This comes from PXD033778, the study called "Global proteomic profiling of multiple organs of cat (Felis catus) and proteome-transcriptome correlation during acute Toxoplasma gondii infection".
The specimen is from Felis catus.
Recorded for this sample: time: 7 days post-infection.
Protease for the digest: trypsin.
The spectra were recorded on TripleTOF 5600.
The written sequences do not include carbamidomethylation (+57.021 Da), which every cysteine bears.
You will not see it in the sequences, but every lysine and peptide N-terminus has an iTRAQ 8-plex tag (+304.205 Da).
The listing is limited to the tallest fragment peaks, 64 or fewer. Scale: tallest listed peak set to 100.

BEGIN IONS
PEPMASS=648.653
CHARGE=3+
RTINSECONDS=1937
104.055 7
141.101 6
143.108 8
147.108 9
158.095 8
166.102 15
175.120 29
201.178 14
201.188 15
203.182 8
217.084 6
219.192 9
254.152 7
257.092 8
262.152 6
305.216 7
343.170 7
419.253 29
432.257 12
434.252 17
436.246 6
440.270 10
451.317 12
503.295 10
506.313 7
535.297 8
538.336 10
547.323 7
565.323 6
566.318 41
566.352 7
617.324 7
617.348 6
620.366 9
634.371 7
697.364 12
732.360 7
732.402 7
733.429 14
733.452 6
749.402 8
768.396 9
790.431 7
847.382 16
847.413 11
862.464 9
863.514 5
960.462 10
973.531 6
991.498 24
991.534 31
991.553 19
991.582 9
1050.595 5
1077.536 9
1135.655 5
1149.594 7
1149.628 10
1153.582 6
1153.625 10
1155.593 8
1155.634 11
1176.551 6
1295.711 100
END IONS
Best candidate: NFMASELDDNAGLSR (prob. 0.99)
Formula: C74[13C]7H130N23[15N]O29S
Matched intensity: 28%
Cleavages seen: 12 of 14
Species: Felis catus
Stretches of unproven order: S5-E6, G12-L13
Ion assignments:
mz,ion
175.120,y1 +R
262.152,y2 +S
432.257,y4 +GL
503.295,y5 +A
617.348,y6 +N
732.360,y7 +D
847.382,y8 +D
960.462,y9 +L
1176.551,y11 +SE
419.253,b1 +N
566.318,b2 +F
697.364,b3 +M
768.396,b4 +A
158.095,y1-NH3
538.336,a2
104.055,M immonium